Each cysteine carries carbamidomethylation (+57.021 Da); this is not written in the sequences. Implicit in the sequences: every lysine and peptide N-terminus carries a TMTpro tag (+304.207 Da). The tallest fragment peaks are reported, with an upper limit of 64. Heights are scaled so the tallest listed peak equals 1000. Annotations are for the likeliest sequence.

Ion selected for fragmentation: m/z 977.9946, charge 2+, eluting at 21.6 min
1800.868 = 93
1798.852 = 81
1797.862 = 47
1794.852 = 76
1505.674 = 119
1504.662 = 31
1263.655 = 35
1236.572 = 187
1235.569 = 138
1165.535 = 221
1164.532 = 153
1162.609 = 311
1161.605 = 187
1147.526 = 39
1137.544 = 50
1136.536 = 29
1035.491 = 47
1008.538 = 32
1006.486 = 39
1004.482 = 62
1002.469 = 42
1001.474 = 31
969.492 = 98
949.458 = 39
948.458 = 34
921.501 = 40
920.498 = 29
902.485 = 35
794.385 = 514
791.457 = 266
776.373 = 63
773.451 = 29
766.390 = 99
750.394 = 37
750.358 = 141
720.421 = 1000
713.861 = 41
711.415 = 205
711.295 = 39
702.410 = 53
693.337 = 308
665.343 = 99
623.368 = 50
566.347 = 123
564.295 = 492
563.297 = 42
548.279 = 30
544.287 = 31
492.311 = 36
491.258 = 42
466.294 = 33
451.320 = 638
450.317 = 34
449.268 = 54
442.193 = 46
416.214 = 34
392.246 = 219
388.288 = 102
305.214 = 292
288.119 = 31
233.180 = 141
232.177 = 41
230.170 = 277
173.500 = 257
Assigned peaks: y(1) 451.320 | y(2) 566.347 | y(3) 623.368 | y(4) 720.421 | y(5) 791.457 | y(6) 920.498 | y(9) 1161.605 | b(1) 392.246 | b(2) 449.268 | b(3) 564.295 | b(4) 693.337 | b(5) 794.385 | b(7) 948.458 | b(8) 1035.491 | b(9) 1164.532 | b(10) 1235.569 | b(13) 1504.662 | y(4)-H2O 702.410 | y(5)-H2O 773.451 | y(6)-H2O 902.485 | b(5)-H2O 776.373 | a(4) 665.343 | a(5) 766.390 | a(9) 1136.536 | internal SEA 288.119 | internal PGSEA 442.193 | whole tag 305.214 | b(7) M+1 949.458 | b(10) M+1 1236.572
Possible identities: {"SGDETPGSEAPGDK": 0.99}
Molecular formula: C69[13C]14H133N17[15N]4O32
Theoretical neutral mass: 1953.9777 Da
Error: -1.5 ppm
Bonds covered: 12 of 13
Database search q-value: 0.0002
Stretches of unproven order: P6-G7

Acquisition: Sampled organism(s): Rattus norvegicus. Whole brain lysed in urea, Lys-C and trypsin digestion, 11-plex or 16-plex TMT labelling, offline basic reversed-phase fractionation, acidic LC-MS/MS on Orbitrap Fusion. The sample: material: whole brain. Cleaved with trypsin. Fragmentation: HCD; instrument: Orbitrap Fusion.